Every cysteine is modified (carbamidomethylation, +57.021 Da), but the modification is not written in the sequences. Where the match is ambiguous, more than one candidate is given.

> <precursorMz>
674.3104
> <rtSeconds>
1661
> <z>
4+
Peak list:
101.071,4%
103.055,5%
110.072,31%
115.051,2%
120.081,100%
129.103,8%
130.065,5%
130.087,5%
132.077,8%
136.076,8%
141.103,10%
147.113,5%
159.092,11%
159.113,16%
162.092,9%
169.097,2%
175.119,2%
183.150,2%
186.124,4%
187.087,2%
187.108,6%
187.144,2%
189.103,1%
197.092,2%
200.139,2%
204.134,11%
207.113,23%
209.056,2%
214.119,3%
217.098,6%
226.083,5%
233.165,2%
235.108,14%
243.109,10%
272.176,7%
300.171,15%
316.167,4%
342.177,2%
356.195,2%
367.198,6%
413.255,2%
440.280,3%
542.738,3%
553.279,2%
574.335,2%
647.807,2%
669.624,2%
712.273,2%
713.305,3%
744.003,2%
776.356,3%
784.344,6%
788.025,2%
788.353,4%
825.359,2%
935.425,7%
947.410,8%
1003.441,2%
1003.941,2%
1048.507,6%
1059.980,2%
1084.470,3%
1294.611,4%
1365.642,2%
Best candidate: FSVNQLDSDHWAPIHYACWYGK (99%)
Calculated monoisotopic mass: 2693.2121 Da
Share of listed intensity explained: 72%
From protein: Krev interaction trapped protein 1 (KRIT1, O00522)
Location: 312-333
Neutral mass: 2693.212 Da
Residues whose order the peaks leave open: F1-S2, V3-Q5, D7-W11, P13-I14
Matched peaks:
mz,ion
101.071,Imm-Q
110.072,Imm-H
120.081,Imm-F
129.103,y1-H2O
130.087,y1-NH3
136.076,Imm-Y
141.103,int(AP-CO)
147.113,y1
159.092,Imm-W
169.097,int(AP)
186.124,y2-H2O
187.108,y2-NH3
204.134,y2
207.113,a2
214.119,int(VN)
217.098,b2-H2O
235.108,b2
243.109,int(NQ)
316.167,b3-H2O
342.177,int(VNQ)
356.195,int(NQL)
367.198,y3
542.738,y8²⁺
553.279,y4
647.807,y10²⁺
713.305,y5
784.344,y6
947.410,y7
1003.441,y16²⁺
1003.941,y16²⁺ M+1
1059.980,y17²⁺
1084.470,y8
1294.611,y10
1365.642,y11

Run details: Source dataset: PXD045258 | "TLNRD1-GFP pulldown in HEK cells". Species of origin: Homo sapiens. The sample: strain: HEK293T; material: cell lysate; genotype: transient expression of GFP-TLNRD1; treatment: GFP-TLNRD1 bait; medium: DMEM with 10% fetal bovine serum; extract: GFP-Trap pulldown. Proteins were subjected to digestion with trypsin. Run on Orbitrap Fusion Lumos, fragmented with HCD.